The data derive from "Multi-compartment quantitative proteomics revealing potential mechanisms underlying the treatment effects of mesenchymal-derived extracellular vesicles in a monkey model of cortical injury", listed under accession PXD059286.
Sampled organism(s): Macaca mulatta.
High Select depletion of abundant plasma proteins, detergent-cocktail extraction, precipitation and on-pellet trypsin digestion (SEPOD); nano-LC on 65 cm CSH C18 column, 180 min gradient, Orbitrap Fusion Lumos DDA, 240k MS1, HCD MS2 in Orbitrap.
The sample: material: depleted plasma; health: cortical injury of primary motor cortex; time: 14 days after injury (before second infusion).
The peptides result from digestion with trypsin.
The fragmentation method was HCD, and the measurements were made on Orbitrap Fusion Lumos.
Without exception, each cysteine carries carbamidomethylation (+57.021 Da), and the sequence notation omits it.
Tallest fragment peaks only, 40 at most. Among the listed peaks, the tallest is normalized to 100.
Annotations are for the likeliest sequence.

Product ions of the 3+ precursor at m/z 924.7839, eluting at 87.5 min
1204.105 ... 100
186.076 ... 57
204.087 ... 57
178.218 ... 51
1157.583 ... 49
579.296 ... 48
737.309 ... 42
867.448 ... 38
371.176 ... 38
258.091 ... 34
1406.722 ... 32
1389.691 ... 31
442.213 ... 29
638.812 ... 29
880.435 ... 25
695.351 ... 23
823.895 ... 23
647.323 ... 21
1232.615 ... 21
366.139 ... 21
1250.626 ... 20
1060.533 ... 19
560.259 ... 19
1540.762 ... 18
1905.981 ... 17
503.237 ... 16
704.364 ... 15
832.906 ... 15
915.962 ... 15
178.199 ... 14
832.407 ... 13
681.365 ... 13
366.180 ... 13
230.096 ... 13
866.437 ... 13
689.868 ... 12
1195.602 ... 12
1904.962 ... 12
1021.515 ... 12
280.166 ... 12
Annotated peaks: -
Candidate: unassigned
Measured neutral mass: 2771.330 Da